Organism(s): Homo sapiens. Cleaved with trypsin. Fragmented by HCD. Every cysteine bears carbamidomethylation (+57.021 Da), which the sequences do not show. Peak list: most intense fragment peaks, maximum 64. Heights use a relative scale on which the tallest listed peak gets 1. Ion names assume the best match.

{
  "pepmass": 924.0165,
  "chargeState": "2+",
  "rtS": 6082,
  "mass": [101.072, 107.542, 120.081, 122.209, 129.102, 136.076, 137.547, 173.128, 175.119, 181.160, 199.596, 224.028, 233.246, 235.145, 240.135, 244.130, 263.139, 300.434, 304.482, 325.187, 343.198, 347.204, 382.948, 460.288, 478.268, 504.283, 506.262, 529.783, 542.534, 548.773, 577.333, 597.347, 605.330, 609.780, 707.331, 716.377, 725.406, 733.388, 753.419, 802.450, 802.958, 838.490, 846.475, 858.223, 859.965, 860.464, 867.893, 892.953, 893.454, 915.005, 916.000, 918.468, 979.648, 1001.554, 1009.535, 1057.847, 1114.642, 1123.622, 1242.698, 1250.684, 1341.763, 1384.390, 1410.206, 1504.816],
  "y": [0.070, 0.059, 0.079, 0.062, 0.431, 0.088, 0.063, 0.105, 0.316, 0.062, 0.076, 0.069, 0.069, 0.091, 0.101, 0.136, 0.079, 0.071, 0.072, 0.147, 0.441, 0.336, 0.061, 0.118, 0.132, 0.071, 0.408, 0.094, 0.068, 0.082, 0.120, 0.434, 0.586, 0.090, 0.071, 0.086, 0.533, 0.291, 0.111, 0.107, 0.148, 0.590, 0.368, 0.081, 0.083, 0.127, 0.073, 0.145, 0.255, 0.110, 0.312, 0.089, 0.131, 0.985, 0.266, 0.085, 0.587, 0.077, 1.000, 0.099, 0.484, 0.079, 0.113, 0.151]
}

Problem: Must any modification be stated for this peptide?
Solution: No.

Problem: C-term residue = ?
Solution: R (arginine).

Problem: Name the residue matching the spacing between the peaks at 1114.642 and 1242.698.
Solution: For a gap of 128.056, the match is glutamine (Q), with residue mass 128.059.

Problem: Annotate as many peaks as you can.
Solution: y1 +R at 175.12, y3 +TA at 347.20, y4 +L at 460.29, y5 +H at 597.35, y6 +Q at 725.41, y7 +L at 838.49, y8 +Y at 1001.55, y9 +L at 1114.64, y10 +Q at 1242.70, y11 +V at 1341.76, y12 +Y at 1504.82, y13 2+ +V at 802.45, y14 2+ +D at 859.97, b2 +KD at 244.13, b3 +V at 343.20, b4 +Y at 506.26, b5 +V at 605.33, b6 +Q at 733.39, b7 +L at 846.48, b8 +Y at 1009.54, b10 +LQ at 1250.68, b3-H2O at 325.19, a4 at 478.27, a5 at 577.33, parent-H2O 2+ at 915.01, int(VY-CO) at 235.15, int(VY) at 263.14, int(YVQL) at 504.28, Q immonium at 101.07, Y immonium at 136.08, y13 2+ 13C at 802.96, y14 2+ 13C at 860.46

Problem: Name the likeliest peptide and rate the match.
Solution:
- KDVYVQLYLQHLTAR (prob. 0.99)

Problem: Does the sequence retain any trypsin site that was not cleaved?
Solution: Cleavage did not occur after K1; the total is 1.

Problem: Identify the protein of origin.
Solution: Lamina-associated polypeptide 2, isoform alpha (TMPO, P42166), residues 34 to 48.